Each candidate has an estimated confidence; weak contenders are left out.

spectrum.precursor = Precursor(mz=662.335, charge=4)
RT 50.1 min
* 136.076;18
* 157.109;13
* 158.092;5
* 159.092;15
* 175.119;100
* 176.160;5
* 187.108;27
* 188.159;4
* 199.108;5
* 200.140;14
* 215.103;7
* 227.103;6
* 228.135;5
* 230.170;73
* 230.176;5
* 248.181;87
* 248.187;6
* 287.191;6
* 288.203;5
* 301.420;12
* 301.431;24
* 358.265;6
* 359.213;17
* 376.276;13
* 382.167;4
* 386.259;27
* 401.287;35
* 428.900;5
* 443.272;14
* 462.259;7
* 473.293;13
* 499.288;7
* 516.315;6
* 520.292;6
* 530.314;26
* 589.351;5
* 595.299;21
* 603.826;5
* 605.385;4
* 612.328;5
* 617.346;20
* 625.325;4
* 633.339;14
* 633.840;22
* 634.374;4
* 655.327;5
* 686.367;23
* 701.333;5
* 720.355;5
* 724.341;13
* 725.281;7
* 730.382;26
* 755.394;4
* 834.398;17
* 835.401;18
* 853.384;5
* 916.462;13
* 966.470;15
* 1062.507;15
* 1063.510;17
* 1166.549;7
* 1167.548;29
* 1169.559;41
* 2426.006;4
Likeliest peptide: (+229.16)-GVSGSCNIDVVCPEGDGRRDIIR
Posterior probability: 0.90
Modifications: a TMT 6/10/11-plex tag on the N-terminus; Formula: C105[13C]4H185N34[15N]O37S2; Calculated mass: 2645.3217 Da; Matched intensity: 45%; Cleavages seen: 13 of 22; From protein: Protease 1 (P15636); Location: 206-228
Annotation: 175.12 [y1], 230.17 [whole tag], 401.29 [y3], 386.26 [b2], 530.31 [b4], 617.35 [b5], 835.40 [b7 13C], 834.40 [b7], 1063.51 [b9 13C], 1062.51 [b9], 633.34 [y11-H2O++], 443.27 [y7++], 473.29 [b3], 157.11 [y1-H2O], 499.29 [y4-NH3], 358.27 [a2], 516.32 [y4], 287.19 [b1], 520.29 [y9-H2O++], 589.35 [a5], 288.20 [y2], 158.09 [y1-NH3], 720.36 [b6]

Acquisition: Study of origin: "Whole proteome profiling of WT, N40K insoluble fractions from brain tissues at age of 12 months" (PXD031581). The analysed material came from Mus musculus. Conditions of this sample: run type: fraction series; material: hippocampus; time: 12 months of age; extract: RIPA-insoluble fraction (8 M urea, 2% SDS); tmt mix: wild type and N40K transgenic; fraction: 35. Proteins were digested with trypsin. The fragmentation method was HCD, and the measurements were made on Q Exactive HF.